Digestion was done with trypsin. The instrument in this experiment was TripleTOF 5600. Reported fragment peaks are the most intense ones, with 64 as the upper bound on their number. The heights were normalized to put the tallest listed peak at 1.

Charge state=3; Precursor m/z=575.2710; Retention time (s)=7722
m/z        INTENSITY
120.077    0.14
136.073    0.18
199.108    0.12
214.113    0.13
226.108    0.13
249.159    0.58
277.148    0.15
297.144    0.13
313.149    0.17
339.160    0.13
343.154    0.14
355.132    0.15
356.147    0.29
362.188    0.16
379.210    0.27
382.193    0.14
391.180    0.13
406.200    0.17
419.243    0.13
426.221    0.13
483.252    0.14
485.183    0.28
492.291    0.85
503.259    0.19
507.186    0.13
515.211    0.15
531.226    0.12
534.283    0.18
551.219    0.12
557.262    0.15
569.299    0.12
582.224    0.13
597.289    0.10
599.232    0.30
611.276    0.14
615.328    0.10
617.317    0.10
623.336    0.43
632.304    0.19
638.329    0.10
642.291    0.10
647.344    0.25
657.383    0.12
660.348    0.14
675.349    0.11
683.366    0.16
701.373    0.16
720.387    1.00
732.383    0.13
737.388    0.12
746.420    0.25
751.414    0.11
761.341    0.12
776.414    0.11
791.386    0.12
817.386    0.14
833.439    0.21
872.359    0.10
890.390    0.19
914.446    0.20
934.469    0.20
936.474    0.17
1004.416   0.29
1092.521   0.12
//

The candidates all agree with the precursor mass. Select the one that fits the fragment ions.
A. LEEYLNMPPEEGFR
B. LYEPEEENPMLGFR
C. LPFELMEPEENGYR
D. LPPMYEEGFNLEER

Candidate B, LYEPEEENPMLGFR.

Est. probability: 99%
Matched peaks: 136.07 -> Imm-Y; 249.16 -> a2+; 356.15 -> int(EPE); 362.19 -> y3-NH3+; 379.21 -> y3+; 406.20 -> b3+; 492.29 -> y4+; 503.26 -> b4+; 599.23 -> int(PEEEN); 611.28 -> y10++; 623.34 -> y5+; 632.30 -> b5+; 720.39 -> y6+; 761.34 -> b6+; 817.39 -> y7-NH3+; 872.36 -> b7-H2O+; 890.39 -> b7+; 1004.42 -> b8+; 1092.52 -> y9+